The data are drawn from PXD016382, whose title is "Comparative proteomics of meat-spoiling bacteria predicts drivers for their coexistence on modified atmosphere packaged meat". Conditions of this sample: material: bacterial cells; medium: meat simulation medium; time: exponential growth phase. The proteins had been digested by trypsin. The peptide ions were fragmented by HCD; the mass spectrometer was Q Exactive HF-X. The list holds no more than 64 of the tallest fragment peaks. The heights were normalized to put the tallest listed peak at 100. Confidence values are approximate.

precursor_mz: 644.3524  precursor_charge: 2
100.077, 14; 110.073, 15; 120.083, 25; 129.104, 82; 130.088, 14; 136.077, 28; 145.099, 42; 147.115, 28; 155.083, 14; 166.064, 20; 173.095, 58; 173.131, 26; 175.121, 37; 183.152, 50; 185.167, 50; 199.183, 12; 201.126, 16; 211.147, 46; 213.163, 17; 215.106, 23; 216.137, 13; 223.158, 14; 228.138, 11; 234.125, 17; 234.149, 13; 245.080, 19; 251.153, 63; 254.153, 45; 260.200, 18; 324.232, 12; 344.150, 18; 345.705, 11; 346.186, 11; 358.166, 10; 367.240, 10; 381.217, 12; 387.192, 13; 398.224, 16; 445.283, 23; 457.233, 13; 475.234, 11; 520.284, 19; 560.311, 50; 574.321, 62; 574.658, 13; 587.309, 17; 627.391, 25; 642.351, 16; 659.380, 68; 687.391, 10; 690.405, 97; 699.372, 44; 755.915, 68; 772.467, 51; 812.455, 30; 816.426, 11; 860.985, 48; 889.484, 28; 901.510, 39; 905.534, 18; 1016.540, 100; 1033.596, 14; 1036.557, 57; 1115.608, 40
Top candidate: ATVDELVDNAIK (very high, 99%)
PTMs: none
Chemical formula: C55H94N14O21
Calculated monoisotopic mass: 1286.6718 Da
Share of listed intensity explained: 39%
From protein: VOC family protein (RAK27_16720, A0AAW9JXI1)
Protein positions: 86-97
Protein's organism: Carnobacterium maltaromaticum
Measured neutral mass: 1286.690 Da
Order not shown by the fragments: A1-T2, N9-A10
Ions assigned: 129.104 y1-H2O; 130.088 y1-NH3; 145.099 a2; 147.115 y1; 155.083 b2-H2O; 173.095 b2; 254.153 b3-H2O; 260.200 y2; 344.150 int VDE; 358.166 int DEL; 387.192 b4; 445.283 y4; 457.233 int VDEL; 560.311 y5; 642.351 y6-NH3; 659.380 y6; 772.467 y7; 901.510 y8; 1016.540 y9; 1115.608 y10